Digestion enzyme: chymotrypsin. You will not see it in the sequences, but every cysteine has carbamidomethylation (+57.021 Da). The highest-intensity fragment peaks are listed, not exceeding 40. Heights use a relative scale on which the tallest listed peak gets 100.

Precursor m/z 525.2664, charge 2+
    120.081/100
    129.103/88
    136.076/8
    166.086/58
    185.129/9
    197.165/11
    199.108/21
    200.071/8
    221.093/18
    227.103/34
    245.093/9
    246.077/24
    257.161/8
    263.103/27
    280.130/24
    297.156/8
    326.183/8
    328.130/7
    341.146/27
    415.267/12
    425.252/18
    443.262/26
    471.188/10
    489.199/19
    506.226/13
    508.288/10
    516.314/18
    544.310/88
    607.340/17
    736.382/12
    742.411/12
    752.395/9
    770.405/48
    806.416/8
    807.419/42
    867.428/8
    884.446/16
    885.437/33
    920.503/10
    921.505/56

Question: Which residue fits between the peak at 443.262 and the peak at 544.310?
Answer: Observed difference: 101.048. Matching residue: threonine (T). Residue mass: 101.048.

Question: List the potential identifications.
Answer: KGASVTPENF - almost certain

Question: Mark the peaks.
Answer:
ion	m/z
imm. F	120.081
b6	544.310
y1	166.086
b8	770.405
internal-PE	227.103
y2-NH3	263.103
internal-PEN	341.146
b5	443.262
y2	280.130
internal-TP	199.108
y4-NH3	489.199
b5-H2O	425.252
a6	516.314
b9	884.446
y4	506.226
a8	742.411
a5	415.267
b8-H2O	752.395
b9-NH3	867.428
b3	257.161
b4-H2O	326.183

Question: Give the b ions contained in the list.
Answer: b3, b5, b6, b8 and b9.

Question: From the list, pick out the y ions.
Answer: y1, y2 and y4.

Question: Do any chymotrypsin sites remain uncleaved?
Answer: No missed cleavages.